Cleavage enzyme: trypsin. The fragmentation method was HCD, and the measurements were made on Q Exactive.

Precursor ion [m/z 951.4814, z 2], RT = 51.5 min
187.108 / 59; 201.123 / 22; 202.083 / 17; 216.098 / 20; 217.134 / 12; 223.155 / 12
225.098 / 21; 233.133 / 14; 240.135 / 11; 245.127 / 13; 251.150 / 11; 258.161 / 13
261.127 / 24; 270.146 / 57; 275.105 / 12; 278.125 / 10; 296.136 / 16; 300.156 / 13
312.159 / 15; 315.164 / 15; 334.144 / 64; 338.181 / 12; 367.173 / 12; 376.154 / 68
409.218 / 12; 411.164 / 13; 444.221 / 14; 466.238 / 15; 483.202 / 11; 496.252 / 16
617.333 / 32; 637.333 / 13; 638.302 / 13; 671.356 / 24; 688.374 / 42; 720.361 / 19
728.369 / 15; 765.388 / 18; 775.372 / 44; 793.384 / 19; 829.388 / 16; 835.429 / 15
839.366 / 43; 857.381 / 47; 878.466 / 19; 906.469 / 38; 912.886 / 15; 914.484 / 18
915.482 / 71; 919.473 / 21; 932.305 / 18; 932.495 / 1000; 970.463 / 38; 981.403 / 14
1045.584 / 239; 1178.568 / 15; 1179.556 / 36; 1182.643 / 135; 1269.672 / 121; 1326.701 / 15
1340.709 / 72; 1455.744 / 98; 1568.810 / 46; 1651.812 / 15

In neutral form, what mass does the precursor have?
Result 1900.948 Da; calc: (m/z − 1.00728) × 2.

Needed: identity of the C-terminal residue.
Arginine, written R.

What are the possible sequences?
SVM(+15.99)IDASHLPFAQNISR, probability 0.99

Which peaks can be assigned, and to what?
187.108 -> b2, 201.123 -> IS internal, 223.155 -> HL-CO internal, 225.098 -> SH internal, 233.133 -> M(+15.99)I-CO internal, 245.127 -> y2-NH3, 251.150 -> HL internal, 261.127 -> M(+15.99)I internal, 270.146 -> b3-CH4SO, 278.125 -> ASH-H2O internal, 296.136 -> ASH internal, 300.156 -> IDA internal, 315.164 -> NIS internal, 334.144 -> b3, 338.181 -> SHL internal, 376.154 -> M(+15.99)ID internal, 409.218 -> ASHL internal, 411.164 -> DASH internal, 444.221 -> PFAQ internal, 617.333 -> y5, 671.356 -> y6-NH3, 688.374 -> y6, 728.369 -> y13++, 793.384 -> b8-CH4SO, 829.388 -> a8, 839.366 -> b8-H2O, 857.381 -> b8, 906.469 -> b9-CH4SO, 914.484 -> y8-H2O, 915.482 -> y8-NH3, 932.495 -> y8, 970.463 -> b9, 1045.584 -> y9, 1182.643 -> y10, 1269.672 -> y11, 1340.709 -> y12, 1455.744 -> y13, 1568.810 -> y14

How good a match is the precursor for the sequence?
m/z (calc) = 951.4805; error = +0.9 ppm.

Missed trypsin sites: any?
It has none.

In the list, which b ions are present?
b2, b3, b8 and b9.

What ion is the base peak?
The ion at m/z 932.495 is y8, corresponding to the last 8 residues (PFAQNISR), charge 1+.